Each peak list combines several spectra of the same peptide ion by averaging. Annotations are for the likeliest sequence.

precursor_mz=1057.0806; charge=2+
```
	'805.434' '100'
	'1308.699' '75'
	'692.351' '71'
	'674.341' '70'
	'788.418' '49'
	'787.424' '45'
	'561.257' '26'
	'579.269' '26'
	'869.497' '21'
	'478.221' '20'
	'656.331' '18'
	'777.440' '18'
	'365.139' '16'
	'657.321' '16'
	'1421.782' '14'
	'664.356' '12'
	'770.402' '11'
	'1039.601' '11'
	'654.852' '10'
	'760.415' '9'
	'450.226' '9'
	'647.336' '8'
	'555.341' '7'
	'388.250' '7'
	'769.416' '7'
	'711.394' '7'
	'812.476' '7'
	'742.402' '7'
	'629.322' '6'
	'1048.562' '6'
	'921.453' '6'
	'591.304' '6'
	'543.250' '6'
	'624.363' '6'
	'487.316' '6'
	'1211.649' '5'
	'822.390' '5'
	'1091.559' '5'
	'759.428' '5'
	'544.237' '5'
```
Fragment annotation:
- 388.250: y4
- 487.316: y5 +V
- 812.476: y8 +PEV
- 869.497: y9 +G
- 1039.601: y11 +GI
- 1211.649: y13 +GD
- 1308.699: y14 +P
- 654.852: y14++
- 1421.782: y15 +L
- 711.394: y15++
- 365.139: b3 +SYN
- 478.221: b4 +I
- 579.269: b5 +T
- 692.351: b6 +L
- 805.434: b7 +L
- 759.428: y16-NH3++
- 561.257: b5-H2O
- 674.341: b6-H2O
- 787.424: b7-H2O
- 450.226: a4
- 664.356: a6
- 777.440: a7
- 1048.562: parent-NH3++
Possible sequences:
#1 SYNITLLPGDGIGPEVVAVAK	0.99
PTMs: none | Elemental formula: C96H157N23O30 | Intensity explained: 77% | Order taken from the database: S1-N3, G9-D10, G11-I12, P14-V16, A18-K21

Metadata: Species sampled: Zea mays. Fragment ions were generated by CID.